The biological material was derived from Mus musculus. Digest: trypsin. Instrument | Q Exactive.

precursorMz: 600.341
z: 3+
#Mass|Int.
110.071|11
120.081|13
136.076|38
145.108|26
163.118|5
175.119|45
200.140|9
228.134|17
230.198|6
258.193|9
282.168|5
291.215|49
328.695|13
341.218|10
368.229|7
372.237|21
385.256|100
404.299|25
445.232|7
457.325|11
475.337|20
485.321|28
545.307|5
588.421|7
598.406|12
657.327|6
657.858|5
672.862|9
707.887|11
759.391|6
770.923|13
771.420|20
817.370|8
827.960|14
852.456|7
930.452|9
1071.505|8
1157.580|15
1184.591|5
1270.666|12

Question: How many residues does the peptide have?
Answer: 14 amino acid residues.

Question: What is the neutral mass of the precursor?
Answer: M = (m/z − 1.00728) × 3 = 1798.001 Da.

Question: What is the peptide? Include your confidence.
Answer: [iTRAQ4plex]-INIILSETDRDPLR (0.99)

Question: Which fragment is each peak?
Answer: tag ion = 145.108 | y1 = 175.119 | NI-28 internal = 200.140 | NI internal = 228.134 | a1 = 230.198 | b1 = 258.193 | y5^2+ = 328.695 | NII internal = 341.218 | y3-17 = 368.229 | b2 = 372.237 | y3 = 385.256 | a3 = 457.325 | b3 = 485.321 | b4 = 598.406 | y11^2+ = 657.858 | b11^2+ = 707.887 | y9-17 = 1071.505 | y10-17 = 1184.591

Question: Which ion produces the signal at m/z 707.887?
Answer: Assignment for m/z 707.887: b11^2+, i.e. the first 11 residues (INIILSETDRD), charge 2+.